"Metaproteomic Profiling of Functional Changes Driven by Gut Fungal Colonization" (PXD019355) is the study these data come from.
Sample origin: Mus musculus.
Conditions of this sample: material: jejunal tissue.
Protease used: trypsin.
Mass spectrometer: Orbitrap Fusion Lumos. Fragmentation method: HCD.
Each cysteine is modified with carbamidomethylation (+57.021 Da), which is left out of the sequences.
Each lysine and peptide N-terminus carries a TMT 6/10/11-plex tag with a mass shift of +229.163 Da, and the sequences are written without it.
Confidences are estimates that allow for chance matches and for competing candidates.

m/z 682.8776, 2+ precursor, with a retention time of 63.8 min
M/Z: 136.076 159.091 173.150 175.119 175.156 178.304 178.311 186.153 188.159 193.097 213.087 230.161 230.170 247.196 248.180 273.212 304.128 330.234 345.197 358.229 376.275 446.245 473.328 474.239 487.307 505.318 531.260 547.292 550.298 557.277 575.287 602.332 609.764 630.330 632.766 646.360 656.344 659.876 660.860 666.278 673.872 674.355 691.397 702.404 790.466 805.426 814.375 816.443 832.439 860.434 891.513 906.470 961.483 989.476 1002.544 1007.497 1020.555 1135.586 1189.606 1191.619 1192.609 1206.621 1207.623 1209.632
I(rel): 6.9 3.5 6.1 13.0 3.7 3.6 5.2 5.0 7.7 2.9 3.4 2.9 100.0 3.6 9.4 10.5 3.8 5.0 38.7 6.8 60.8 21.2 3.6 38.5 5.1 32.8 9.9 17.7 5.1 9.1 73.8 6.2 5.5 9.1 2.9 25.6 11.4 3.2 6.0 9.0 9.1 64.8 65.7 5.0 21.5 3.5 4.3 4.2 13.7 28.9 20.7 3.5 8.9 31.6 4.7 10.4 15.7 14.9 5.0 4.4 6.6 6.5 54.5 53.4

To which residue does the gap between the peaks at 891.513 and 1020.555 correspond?
The peaks are 129.042 apart, matching glutamate (E) with residue mass 129.043.

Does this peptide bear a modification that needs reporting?
No modifications to list.

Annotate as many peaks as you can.
ion	m/z
y1	376.28
y2	505.32
y3	691.40
y4	790.47
y5	891.51
y6	1020.56
b1	345.20
b2	474.24
b3	575.29
b4	674.36
b5	860.43
b6	989.48
y2-H2O	487.31
y6-H2O	1002.54
b3-H2O	557.28
b4-H2O	656.34
a2	446.25
a3	547.29
a4	646.36
a5	832.44
a6	961.48
precursor-H2O^2	673.87
W immonium	159.09
whole tag	230.17

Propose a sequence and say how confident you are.
DETVWEK
Confidence: very high

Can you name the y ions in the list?
y1, y2, y3, y4, y5 and y6.

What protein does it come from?
Cytochrome P450 2D11 (Cyp2d11, P24457), residues 408 to 414; it is shared, with other genes numbering 5.

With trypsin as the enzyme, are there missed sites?
It has none.

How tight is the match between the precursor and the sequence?
Calc. m/z 682.8767, error +1.3 ppm.